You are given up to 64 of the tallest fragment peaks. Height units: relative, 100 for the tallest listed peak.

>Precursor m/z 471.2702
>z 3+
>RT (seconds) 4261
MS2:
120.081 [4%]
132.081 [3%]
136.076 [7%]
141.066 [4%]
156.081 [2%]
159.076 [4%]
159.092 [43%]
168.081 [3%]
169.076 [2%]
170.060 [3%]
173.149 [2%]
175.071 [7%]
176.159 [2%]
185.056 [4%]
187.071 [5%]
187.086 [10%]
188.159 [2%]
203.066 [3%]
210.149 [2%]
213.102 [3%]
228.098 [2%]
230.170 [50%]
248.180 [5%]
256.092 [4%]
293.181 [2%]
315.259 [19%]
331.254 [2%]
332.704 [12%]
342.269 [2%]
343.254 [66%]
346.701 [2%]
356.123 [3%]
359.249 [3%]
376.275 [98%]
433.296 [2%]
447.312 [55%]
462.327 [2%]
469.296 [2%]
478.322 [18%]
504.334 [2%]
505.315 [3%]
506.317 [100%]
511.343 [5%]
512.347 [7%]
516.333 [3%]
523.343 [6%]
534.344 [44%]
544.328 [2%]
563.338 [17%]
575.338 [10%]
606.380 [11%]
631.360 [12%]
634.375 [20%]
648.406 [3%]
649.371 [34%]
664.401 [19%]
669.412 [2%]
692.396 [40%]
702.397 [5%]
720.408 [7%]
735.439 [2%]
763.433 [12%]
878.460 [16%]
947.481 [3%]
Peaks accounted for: y1 = 376.275, y2 = 447.312, y3 = 534.344, y4 = 649.371, y5 = 720.408, b1 = 343.254, b2 = 506.317, b3 = 692.396, b4 = 763.433, b5 = 878.460, y1-NH3 = 359.249, y3-H2O = 516.333, y4-H2O = 631.360, y5-H2O = 702.397, b6-H2O = 947.481, a1 = 315.259, a2 = 478.322, a3 = 664.401, a4 = 735.439, int. SA-H2O = 141.066, int. SA = 159.076, int. DS-CO = 175.071, int. DS-H2O = 185.056, int. AD = 187.071, int. DS = 203.066, Imm-Y = 136.076, Imm-W = 159.092, cleaved tag = 230.170
Best hit: [TMT6plex]-LYWADSAK[TMT6plex] (confidence 99%)
PTMs: a TMT 6/10/11-plex tag on the N-terminus and a TMT 6/10/11-plex tag on K8 | Formula: C61[13C]8H104N12[15N]2O17 | From protein: Nidogen (Ndg, A1Z877) | Taxon: Drosophila melanogaster | Residues the ladder does not order: none

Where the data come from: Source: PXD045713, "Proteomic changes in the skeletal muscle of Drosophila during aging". The origin of the sample is Drosophila melanogaster. Sample conditions: run type: fraction series; strain: w1118; material: thorax (skeletal muscle), male; mixed conditions: age 1 week and 8 weeks; fraction: 7. The protease here was trypsin. The instrument in this experiment was Orbitrap Fusion; ions were fragmented by HCD.